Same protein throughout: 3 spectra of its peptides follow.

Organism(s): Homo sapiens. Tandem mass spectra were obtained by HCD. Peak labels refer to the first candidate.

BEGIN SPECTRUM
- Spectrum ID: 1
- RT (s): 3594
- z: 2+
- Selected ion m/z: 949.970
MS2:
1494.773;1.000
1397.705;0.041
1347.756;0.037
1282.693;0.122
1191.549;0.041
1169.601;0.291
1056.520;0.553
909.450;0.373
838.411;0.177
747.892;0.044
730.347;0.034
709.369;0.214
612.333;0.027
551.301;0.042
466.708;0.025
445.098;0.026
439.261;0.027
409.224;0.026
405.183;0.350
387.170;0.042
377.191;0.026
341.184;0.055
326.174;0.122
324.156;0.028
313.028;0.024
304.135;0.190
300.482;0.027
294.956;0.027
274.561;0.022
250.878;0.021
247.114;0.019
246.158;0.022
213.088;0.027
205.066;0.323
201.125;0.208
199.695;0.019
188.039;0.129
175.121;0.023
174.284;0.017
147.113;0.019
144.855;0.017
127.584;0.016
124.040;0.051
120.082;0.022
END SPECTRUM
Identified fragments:
mz,ion
120.082,immonium F
175.121,y1
201.125,VT internal
205.066,b2
213.088,PD internal
246.158,y2
247.114,M[Oxidation]V internal
304.135,b3
326.174,PDL internal
341.184,b4-CH4SO
377.191,a4
387.170,b4-H2O
405.183,b4
409.224,y3
439.261,PDLL internal
551.301,y5
709.369,y7
730.347,b7
747.892,y14^2
838.411,y8
909.450,y9
1056.520,y10
1169.601,y11
1282.693,y12
1397.705,y13
1494.773,y14
First choice: GM[Oxidation]VTPDLLFAEGTAAYAR
Confidence: 0.90
Could also be: -

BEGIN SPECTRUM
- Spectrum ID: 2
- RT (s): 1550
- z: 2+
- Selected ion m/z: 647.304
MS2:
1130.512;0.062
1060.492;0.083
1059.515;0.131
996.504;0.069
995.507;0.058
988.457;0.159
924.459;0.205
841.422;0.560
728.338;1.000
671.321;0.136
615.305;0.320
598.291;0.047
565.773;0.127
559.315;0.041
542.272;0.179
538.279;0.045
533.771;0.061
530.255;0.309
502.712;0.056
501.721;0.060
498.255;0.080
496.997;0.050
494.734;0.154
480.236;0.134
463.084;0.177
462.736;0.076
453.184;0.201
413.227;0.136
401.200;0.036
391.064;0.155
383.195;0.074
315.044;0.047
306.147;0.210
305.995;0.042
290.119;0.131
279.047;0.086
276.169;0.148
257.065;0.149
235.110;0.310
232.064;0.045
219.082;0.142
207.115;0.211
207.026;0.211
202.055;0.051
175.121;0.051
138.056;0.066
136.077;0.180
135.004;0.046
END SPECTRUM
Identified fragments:
mz,ion
136.077,immonium Y
175.121,y1
207.115,a2
219.082,AM[Oxidation] internal
235.110,b2
276.169,y2
290.119,AAM[Oxidation] internal
306.147,b3
413.227,y3
453.184,b4
462.736,y8-CH4SO^2
494.734,y8^2
498.255,y9-CH4SO^2
530.255,y9^2
533.771,y10-CH4SO^2
542.272,y4
565.773,y10^2
615.305,precursor-CH4SO^2
671.321,y5
728.338,y6
841.422,y7
924.459,y8-CH4SO
988.457,y8
First choice: YAAM[Oxidation]LGEEHTR
Confidence: 0.99
Could also be: -

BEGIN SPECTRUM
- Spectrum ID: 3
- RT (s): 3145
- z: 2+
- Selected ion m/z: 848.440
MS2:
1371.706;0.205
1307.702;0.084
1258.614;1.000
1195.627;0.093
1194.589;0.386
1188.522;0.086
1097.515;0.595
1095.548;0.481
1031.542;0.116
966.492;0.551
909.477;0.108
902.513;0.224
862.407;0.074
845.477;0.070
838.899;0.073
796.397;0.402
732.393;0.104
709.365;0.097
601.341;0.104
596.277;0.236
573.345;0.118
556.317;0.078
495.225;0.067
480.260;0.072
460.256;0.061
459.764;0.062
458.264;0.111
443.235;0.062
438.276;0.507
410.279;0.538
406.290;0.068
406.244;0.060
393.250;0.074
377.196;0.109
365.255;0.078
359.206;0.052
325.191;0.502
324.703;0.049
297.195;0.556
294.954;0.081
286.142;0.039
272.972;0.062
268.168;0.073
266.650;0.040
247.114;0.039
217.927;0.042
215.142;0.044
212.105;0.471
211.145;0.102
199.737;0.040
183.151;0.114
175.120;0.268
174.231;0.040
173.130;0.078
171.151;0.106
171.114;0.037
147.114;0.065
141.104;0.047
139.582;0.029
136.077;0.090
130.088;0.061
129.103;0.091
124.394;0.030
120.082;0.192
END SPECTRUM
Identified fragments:
mz,ion
129.103,y1-H2O
130.088,y1-NH3
136.077,immonium Y
147.114,y1
171.114,GI internal
183.151,PL-CO internal
211.145,PL internal
212.105,b3
215.142,LT internal
268.168,GPL internal
297.195,a4
325.191,b4
410.279,a5
438.276,b5
495.225,y4
573.345,a6
596.277,y5
601.341,b6
709.365,y6
732.393,y7-CH4SO
796.397,y7
845.477,y8-CH4SO
909.477,y8
966.492,y9
1031.542,y10-CH4SO
1095.548,y10
1258.614,y11
1307.702,y12-CH4SO
1371.706,y12
First choice: GGPLLYEGISLTM[Oxidation]NSK
Confidence: 0.99
Could also be: -

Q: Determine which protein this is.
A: Prolyl 3-hydroxylase 1 (P3H1, Q32P28).

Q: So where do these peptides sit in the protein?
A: GMVTPDLLFAEGTAAYAR (31-48), YAAMLGEEHTR (344-354), GGPLLYEGISLTMNSK (449-464).

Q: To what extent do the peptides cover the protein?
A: Coverage 6% (45/736 residues).